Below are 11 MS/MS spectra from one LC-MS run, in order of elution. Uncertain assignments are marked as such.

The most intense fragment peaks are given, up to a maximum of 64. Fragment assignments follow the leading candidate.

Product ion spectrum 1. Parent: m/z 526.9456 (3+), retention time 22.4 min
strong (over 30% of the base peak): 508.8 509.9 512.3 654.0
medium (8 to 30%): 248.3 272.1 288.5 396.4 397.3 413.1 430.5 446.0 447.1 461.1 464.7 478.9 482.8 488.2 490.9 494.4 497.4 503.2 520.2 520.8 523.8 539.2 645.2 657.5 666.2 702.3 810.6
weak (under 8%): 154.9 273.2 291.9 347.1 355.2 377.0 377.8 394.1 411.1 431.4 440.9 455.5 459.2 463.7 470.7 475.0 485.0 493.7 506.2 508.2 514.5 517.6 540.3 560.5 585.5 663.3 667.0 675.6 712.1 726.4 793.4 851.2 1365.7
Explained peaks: nothing assigned
First choice: unassigned

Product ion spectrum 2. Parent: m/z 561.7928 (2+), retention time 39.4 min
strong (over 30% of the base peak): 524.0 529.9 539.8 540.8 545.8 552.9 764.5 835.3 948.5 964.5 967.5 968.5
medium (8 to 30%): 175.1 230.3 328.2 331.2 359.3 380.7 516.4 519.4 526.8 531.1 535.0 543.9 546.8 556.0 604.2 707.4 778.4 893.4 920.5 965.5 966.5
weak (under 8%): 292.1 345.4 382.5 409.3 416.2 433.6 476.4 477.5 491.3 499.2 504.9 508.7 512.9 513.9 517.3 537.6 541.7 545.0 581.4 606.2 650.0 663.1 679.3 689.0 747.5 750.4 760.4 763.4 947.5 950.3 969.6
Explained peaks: 175.1 y1 +R, 345.4 y3 +GI, 764.5 y7, 359.3 b1 +[+229.1629]-E, 519.4 b2 +C[+57.0215], 606.2 b3 +S, 707.4 b4 +T, 778.4 b5 +A, 835.3 b6 +G, 948.5 b7 +I, 328.2 y3-NH3, 747.5 y7-NH3, 760.4 b5-H2O, 331.2 a1, 491.3 a2, 679.3 a4, 750.4 a5, 920.5 a7, 552.9 precursor-H2O++
First choice: [+229.1629]-EC[+57.0215]STAGIR
P(correct): 95%
Precursor error: +0.8 ppm | Share of listed intensity explained: 37% | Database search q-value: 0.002 | Source protein: Ion-transporting P-type ATPase (PAPYR_4955, A0ABQ8ULM8)

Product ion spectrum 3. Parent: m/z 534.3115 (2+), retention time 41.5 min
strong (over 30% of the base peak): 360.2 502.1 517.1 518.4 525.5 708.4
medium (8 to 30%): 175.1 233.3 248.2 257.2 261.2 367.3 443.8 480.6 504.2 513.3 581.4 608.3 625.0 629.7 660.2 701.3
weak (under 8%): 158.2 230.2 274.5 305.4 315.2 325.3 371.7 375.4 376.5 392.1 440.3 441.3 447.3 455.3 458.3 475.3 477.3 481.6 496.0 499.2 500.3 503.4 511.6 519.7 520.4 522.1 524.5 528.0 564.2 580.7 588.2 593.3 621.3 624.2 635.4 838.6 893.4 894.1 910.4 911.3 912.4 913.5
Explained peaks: 175.1 y1 +R, 360.2 y3 +GQ, 475.3 y4 +D, 701.3 y6 +LL, 367.3 b1 +[+229.1629]-H, 480.6 b2 +L, 593.3 b3 +L, 708.4 b4 +D, 158.2 y1-NH3, 458.3 y4-NH3, 525.5 precursor-H2O++, 481.6 b2 13C
First choice: [+229.1629]-HLLDGQR
P(correct): 70%
Competing matches: other (30%)

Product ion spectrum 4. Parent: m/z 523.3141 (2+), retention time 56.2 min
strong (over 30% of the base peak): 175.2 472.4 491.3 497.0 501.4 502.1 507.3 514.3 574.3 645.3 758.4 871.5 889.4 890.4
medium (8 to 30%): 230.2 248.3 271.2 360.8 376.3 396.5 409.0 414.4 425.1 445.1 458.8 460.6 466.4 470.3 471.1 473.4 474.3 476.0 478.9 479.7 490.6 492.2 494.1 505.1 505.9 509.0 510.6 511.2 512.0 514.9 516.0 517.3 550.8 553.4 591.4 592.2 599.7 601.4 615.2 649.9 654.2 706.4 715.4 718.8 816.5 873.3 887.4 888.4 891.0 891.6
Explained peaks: 175.2 y1 +R, 472.4 y4 +AIL, 601.4 y5 +E, 715.4 y6 +N, 445.1 b2 +[+229.1629]-TN, 574.3 b3 +E, 645.3 b4 +A, 758.4 b5 +I, 871.5 b6 +L, 271.2 y2-NH3, 514.3 precursor-H2O++, 473.4 y4 13C
First choice: [+229.1629]-TNEAILR
P(correct): 90%
Precursor error: +0.6 ppm | Share of listed intensity explained: 36% | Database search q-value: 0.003 | Source protein: Tubulin-tyrosine ligase (PAPYR_4157, A0ABQ8UKM7)

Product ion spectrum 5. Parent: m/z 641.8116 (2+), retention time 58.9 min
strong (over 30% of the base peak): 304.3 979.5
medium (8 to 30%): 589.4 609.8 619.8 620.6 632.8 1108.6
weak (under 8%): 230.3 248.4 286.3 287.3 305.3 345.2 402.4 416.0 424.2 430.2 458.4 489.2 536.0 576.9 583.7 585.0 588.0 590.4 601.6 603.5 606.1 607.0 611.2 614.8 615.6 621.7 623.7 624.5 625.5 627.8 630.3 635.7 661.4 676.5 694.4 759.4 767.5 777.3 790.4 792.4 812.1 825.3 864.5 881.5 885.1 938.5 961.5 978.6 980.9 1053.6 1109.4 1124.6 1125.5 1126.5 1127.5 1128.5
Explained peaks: 304.3 y2 +ER, 694.4 y6, 825.3 y7 +M, 938.5 y8 +I, 345.2 b1 +[+229.1629]-D, 458.4 b2 +I, 589.4 b3 +M, 979.5 b7, 1108.6 b8 +E, 286.3 y2-H2O, 759.4 b5-H2O, 961.5 b7-H2O, 632.8 precursor-H2O++, 590.4 b3 13C, 1109.4 b8 13C
First choice: [+229.1629]-DIMSTSDER
P(correct): 99%
Precursor error: +1.0 ppm | Share of listed intensity explained: 62% | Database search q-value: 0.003 | Source protein: Multidrug resistance-associated protein (PAPYR_4685, A0ABQ8ULP3)

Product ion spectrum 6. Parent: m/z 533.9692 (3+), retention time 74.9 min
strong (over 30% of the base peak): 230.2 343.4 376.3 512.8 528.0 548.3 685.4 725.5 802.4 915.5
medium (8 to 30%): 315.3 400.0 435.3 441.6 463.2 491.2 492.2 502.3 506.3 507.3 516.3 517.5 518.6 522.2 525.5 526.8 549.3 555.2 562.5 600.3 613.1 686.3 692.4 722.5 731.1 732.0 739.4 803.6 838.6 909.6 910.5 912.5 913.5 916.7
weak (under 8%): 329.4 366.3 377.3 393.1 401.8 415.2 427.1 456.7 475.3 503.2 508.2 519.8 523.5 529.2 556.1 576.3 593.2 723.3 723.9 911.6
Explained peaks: 376.3 y1 +K[+229.1629], 491.2 y2 +D, 548.3 y3 +G, 685.4 y4 +H, 343.4 y4++, 400.0 y5++ +I, 435.3 y6++ +A, 600.3 b4, 366.3 b5++ +M, 802.4 b6 +A, 401.8 b6++, 915.5 b7 +I, 526.8 b8++ +H, 555.2 b9++ +G, 613.1 b10++ +D, 528.0 precursor-H2O+++, 377.3 y1 13C, 549.3 y3 13C, 686.3 y4 13C, 803.6 b6 13C, 916.7 b7 13C
First choice: [+229.1629]-GIEAMAIHGDK[+229.1629]
P(correct): 99%
Precursor error: +0.1 ppm | Share of listed intensity explained: 51% | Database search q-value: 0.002 | Source protein: RNA helicase (PAPYR_6959, A0ABQ8UH38)

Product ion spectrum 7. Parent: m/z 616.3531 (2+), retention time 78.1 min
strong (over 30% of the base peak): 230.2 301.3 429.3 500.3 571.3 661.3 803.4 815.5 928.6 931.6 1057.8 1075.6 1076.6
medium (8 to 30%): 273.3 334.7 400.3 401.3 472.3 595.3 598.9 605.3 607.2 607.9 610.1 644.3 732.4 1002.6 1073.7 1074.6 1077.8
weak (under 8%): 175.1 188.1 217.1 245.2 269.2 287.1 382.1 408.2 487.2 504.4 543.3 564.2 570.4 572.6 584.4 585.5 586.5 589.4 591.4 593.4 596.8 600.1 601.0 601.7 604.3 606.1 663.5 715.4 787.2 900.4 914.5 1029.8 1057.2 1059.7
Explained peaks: 175.1 y1 +R, 564.2 y4 +FLE, 661.3 y5 +P, 732.4 y6 +A, 803.4 y7 +A, 931.6 y8 +Q, 301.3 b1 +[+229.1629]-A, 429.3 b2 +Q, 500.3 b3 +A, 571.3 b4 +A, 815.5 b6 +PF, 928.6 b7 +L, 287.1 y2-NH3, 400.3 y3-NH3, 644.3 y5-NH3, 715.4 y6-NH3, 914.5 y8-NH3, 273.3 a1, 401.3 a2, 472.3 a3, 543.3 a4, 607.2 precursor-H2O++
First choice: [+229.1629]-AQAAPFLER
P(correct): 99%
Precursor error: -0.6 ppm | Share of listed intensity explained: 53% | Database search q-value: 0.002 | Source protein: Importin beta-2 subunit family protein (PAPYR_370, A0ABQ8UVJ9)

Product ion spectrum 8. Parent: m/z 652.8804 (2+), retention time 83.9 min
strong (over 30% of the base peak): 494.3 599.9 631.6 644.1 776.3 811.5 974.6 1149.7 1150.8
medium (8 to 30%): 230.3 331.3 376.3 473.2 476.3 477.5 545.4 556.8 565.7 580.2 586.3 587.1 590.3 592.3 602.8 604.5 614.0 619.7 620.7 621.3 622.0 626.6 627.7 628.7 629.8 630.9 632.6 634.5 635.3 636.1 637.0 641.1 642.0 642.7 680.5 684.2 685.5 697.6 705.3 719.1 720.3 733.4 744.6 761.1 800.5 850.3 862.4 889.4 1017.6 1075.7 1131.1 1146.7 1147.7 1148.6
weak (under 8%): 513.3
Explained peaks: 811.5 y7, 974.6 y8 +Y, 331.3 b1 +[+229.1629]-T, 494.3 b2 +Y, 705.3 b4 +PN, 776.3 b5 +A, 889.4 b6 +L, 1017.6 b7 +Q, 476.3 b2-H2O, 644.1 precursor-H2O++
First choice: [+229.1629]-TYPNALQLR
P(correct): 90%
Precursor error: +0.9 ppm | Share of listed intensity explained: 31% | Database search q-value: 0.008 | Source protein: Ribonuclease P/MRP protein subunit RPP20 (PAPYR_3059, A0ABQ8UTW7)

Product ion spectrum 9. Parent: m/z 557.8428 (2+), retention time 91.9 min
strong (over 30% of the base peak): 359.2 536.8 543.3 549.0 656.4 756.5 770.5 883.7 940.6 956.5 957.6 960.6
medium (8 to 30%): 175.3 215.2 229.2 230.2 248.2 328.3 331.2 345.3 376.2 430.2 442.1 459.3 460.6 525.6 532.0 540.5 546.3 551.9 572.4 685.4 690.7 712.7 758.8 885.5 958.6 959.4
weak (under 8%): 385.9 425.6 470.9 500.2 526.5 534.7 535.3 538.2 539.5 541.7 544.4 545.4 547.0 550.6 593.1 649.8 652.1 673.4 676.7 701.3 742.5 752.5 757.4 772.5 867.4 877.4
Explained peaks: 345.3 y3 +LGR, 459.3 y4 +N, 230.2 y4++, 572.4 y5 +L, 685.4 y6 +L, 756.5 y7 +A, 359.2 b1 +[+229.1629]-E, 430.2 b2 +A, 543.3 b3 +L, 656.4 b4 +L, 770.5 b5 +N, 883.7 b6 +L, 940.6 b7 +G, 215.2 y2-NH3, 752.5 b5-H2O, 331.2 a1, 742.5 a5, 549.0 precursor-H2O++, 544.4 b3 13C, 757.4 y7 13C
First choice: [+229.1629]-EALLNLGR
P(correct): 98%
Precursor error: +0.1 ppm | Share of listed intensity explained: 50% | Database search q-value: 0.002 | Source protein: Uncharacterized protein (PAPYR_6917, A0ABQ8UI28)

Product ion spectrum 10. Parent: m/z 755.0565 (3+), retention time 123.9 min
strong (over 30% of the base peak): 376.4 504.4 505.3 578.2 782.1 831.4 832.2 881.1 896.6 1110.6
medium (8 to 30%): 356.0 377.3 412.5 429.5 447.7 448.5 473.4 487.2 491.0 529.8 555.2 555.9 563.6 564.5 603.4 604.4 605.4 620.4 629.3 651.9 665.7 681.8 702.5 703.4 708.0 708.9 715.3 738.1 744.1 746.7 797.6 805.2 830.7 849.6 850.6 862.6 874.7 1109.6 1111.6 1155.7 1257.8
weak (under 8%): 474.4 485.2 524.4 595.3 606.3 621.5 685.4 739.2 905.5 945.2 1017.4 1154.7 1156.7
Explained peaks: 524.4 y4, 1109.6 y9, 555.2 y9++, 685.4 y11++ +LF, 595.3 b3 +[+229.1629]-MHP, 356.0 b4++ +D, 412.5 b5++ +I, 447.7 b6++ +A, 504.4 b7++ +L, 1154.7 b8 +F, 578.2 b8++
First choice: [+229.1629]-MHPDIALFPNQVFYEGR
P(correct): 35%
Competing matches: other (65%)

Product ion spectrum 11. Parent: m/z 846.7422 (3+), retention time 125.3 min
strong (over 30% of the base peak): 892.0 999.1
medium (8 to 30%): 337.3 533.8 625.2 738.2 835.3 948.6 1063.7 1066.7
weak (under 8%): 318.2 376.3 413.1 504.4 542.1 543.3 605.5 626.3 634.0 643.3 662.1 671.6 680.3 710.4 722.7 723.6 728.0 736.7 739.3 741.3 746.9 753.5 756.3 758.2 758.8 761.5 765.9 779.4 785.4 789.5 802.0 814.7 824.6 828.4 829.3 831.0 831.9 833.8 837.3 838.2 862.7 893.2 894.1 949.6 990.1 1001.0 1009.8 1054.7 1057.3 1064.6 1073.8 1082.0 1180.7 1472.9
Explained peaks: nothing assigned
First choice: no reliable match

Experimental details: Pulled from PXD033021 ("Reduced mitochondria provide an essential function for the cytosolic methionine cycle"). The biological source of the sample is Paratrimastix pyriformis. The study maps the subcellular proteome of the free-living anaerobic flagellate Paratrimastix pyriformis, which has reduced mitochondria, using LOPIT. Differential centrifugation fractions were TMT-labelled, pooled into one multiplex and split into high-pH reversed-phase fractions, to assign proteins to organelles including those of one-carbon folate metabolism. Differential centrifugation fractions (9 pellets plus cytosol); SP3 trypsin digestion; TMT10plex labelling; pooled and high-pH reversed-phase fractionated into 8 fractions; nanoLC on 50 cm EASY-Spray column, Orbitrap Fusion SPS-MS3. Sample conditions: material: cells; tmt channels: differential centrifugation subcellular fractions (LOPIT). Protease used: trypsin. Instrument = Orbitrap Fusion; fragmentation = CID. Expect fragment mass errors of up to 0.5 m/z.